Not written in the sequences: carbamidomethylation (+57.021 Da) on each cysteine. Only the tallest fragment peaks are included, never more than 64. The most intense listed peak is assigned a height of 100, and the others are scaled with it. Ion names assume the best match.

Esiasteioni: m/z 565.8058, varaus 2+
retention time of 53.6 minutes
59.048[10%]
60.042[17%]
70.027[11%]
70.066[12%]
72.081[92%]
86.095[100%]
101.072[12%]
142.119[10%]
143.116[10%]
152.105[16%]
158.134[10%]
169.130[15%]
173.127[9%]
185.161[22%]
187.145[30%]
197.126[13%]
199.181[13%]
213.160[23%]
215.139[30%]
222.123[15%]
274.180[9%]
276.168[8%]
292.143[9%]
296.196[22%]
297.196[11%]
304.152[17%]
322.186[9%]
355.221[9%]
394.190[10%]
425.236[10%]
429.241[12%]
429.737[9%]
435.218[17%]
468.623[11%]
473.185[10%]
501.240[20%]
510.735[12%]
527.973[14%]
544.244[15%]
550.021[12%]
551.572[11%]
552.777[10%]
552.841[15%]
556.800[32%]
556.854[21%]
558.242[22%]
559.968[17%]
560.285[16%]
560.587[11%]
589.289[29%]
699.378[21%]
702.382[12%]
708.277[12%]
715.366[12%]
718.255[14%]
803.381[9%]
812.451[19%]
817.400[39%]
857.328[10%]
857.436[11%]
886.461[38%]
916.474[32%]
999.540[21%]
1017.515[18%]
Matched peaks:
y(5)	589.289
y(6)	702.382
y(7)	817.400
y(8)	916.474
y(9)	1017.515
b(2)	215.139
b(4)	429.241
b(2)-H2O	197.126
b(3)-H2O	296.196
a(2)	187.145
parent-H2O^2+	556.800
imm V	72.081
imm L/I	86.095
Leading candidate: LTVDIGVEER
Certainty: 0.99
Molecular formula: C48H83N13O18 | Calculated monoisotopic mass: 1129.5979 Da | Precursor mass error: -0.8 ppm | Explained intensity: 40% | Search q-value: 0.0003 | Protein match: Methionine--tRNA ligase (metG, I3R2P1)

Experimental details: Origin (species): Haloferax mediterranei ATCC 33500. Sample details: strain: R-4 (ATCC 33500); material: membrane fraction (detergent micelles); genotype: wild type; treatment: anaerobic with 50 mM nitrate (denitrifying); time: 6 days anaerobic incubation; medium: 20% salt water with 0.5% yeast extract; extract: Triton X-100 solubilised membrane proteins; method: reversed-phase peptide LC, positive ESI QTOF, Auto MS/MS. Digested with trypsin. Tandem mass spectra were obtained by CID.